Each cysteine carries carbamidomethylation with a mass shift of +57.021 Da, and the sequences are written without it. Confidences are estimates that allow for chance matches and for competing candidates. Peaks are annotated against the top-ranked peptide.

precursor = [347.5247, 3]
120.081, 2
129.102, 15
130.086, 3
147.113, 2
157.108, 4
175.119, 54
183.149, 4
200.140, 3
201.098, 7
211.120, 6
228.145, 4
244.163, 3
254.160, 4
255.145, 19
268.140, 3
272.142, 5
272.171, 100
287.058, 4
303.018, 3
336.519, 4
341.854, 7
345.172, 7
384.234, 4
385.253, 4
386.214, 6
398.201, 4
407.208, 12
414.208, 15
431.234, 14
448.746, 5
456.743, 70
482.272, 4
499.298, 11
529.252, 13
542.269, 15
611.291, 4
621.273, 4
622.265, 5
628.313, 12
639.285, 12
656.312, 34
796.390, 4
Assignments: 272.171 [y2], 175.119 [y1], 656.312 [b6], 255.145 [y2-NH3], 542.269 [b5], 414.208 [b4], 628.313 [a6], 639.285 [b6-NH3], 499.298 [y4], 386.214 [a4], 211.120 [b2-NH3], 385.253 [y3], 796.390 [y7-NH3], 157.108 [y1-H2O], 228.145 [b2], 482.272 [y4-NH3], 254.160 [y2-H2O], 268.140 [b3-NH3]
Shortlist:
1) ARGEQNIPR | 99%
Modifications: none; Error: -0.0 ppm; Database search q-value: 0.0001; Source protein: Chromodomain-helicase-DNA-binding protein 8 (CHD8, Q9HCK8); Position in protein: 474-482; Protein's organism: Homo sapiens

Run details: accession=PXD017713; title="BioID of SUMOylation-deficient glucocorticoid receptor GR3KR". The origin of the sample is Homo sapiens. Experimental condition: strain: Flp-In 293 T-REx; material: cells; genotype: BirA*-GR3KR SUMOylation-deficient glucocorticoid receptor (K277,293,703R), tetracycline-inducible; treatment: dexamethasone; time: 6 h; extract: Strep-Tactin biotin pull-down. Digestion: trypsin. Fragmentation by HCD; spectra measured on LTQ Orbitrap Elite.